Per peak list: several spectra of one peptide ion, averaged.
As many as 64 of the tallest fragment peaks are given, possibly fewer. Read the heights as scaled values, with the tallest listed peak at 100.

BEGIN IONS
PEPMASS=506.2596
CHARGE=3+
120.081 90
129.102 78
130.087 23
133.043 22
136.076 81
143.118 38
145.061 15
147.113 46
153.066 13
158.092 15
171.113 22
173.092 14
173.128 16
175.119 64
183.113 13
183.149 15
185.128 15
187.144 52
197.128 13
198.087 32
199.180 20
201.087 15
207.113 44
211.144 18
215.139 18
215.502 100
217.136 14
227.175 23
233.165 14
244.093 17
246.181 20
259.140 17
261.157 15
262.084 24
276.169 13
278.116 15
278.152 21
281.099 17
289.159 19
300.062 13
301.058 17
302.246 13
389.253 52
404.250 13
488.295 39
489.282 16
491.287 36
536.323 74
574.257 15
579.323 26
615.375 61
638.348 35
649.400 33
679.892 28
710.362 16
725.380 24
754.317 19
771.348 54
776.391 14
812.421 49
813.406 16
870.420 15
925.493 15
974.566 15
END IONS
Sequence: GSAYGGVLSSFSGTVK (99%)
Mods: none
Elemental formula: C67H105N17O23
Theoretical neutral mass: 1515.7569 Da
Explained intensity: 32%
Order not fixed by the main ion series: G1-S2, A3-V7, G13-T14
Assigned peaks:
147.113	y1
246.181	y2
404.250	y4
491.287	y5
638.348	y6
725.380	y7
812.421	y8
925.493	y9
145.061	b2
129.102	y1-H2O
130.087	y1-NH3
198.087	b3-H2O
574.257	b7-H2O
278.116	int YGG
120.081	immonium F
136.076	immonium Y

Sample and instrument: Sample source (organism): Escherichia coli. Dissociation method: HCD.